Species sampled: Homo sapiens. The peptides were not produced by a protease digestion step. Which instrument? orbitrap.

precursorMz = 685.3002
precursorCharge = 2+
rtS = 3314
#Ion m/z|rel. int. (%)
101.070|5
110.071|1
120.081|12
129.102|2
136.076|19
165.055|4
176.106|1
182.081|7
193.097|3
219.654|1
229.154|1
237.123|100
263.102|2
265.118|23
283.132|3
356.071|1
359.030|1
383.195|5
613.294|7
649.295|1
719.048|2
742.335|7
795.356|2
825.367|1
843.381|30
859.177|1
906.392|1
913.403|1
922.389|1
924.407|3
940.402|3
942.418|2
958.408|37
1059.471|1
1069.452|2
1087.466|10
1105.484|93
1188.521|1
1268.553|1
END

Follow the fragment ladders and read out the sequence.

A precursor at m/z 685.3002 with charge 2+ means a neutral mass of 1368.586 Da.

Stepping through the y ions from the C-terminus, beginning from water plus a proton (19.018):
y1 182.081: +163.063 = Y
y2 283.132: +101.051 = T
y ion 613.294: +330.162 = a stretch of undetermined residues
y ion 742.335: +129.041 = E
y ion 843.381: +101.046 = T
y ion 958.408: +115.027 = D
y ion 1105.484: +147.076 = F
y ion 1268.553: +163.069 = Y
Going from the last y ion to the whole peptide (MH+): 101.04 = T

With a proton (1.007) as the starting point, the b ladder from the N-terminus reads:
b2 265.118: +264.111 = a mass that would fit T + Y
b ion 913.403: +648.285 = a stretch of undetermined residues
b ion 1087.466: +174.063 = a mass that would fit A + C, or S + S
b ion 1188.521: +101.055 = T
From: last b ion; to: whole peptide (MH+ - H2O); difference: 163.06 = Y

Across the two ladders, b 913.403 to the complement of y 613.294: 156.10 = R

Sequence with mass gaps: TYFDTER[gap 174.063]TY.

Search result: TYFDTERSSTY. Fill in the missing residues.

Gap 174.063 -> SS (174.064)
Total: 1368.583 Da calculated, 1368.586 Da from the precursor.

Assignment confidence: very high, 99%
Peak annotations: imm F = 120.081, imm Y = 136.076, y1 = 182.081, a2 = 237.123, FD internal = 263.102, b2 = 265.118, y2 = 283.132, y5 = 613.294, y6 = 742.335, y7-H2O = 825.367, y7 = 843.381, b7 = 913.403, y8-H2O = 940.402, y8 = 958.408, a9 = 1059.471, b9-H2O = 1069.452, b9 = 1087.466, y9 = 1105.484, b10 = 1188.521, y10 = 1268.553